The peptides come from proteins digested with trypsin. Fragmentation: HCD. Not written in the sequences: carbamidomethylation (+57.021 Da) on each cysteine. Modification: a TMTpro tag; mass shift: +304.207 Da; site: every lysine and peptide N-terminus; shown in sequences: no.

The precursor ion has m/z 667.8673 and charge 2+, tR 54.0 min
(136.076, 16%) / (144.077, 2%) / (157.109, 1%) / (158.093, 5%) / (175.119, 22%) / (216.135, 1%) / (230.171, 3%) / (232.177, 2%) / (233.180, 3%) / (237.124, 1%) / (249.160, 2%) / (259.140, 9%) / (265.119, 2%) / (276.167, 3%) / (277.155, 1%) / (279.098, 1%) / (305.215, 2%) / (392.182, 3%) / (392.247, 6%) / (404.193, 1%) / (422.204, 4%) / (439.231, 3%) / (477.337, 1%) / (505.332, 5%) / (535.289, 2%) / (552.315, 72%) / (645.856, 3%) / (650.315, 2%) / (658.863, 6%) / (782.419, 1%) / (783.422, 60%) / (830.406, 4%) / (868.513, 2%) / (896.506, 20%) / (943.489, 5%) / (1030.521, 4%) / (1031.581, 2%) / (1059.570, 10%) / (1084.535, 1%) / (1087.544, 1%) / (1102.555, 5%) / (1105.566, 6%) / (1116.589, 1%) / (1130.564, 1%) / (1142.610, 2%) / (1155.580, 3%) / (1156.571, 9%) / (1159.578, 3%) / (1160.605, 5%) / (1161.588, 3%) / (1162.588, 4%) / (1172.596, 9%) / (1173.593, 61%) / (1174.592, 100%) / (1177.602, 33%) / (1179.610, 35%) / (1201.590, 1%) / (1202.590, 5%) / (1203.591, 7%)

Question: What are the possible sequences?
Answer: SLYDLYTR
Reliability: high

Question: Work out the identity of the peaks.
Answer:
136.08	immonium Y
157.11	y1-H2O
158.09	y1-NH3
175.12	y1
237.12	int(YT-CO)
249.16	int(LY-CO)
259.14	y2-NH3
265.12	int(YT)
276.17	y2
277.16	int(LY)
279.10	int(YD)
305.22	intact tag
392.18	int(LYD)
392.25	b1
422.20	y3-NH3
439.23	y3
477.34	a2
505.33	b2
535.29	y4-NH3
552.32	y4
650.32	y5-NH3
658.86	p-H2O++
783.42	b4
830.41	y6
868.51	a5
896.51	b5
943.49	y7
1031.58	a6
1059.57	b6
1142.61	b7-H2O

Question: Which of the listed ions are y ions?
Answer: y1, y2, y3, y4, y6 and y7.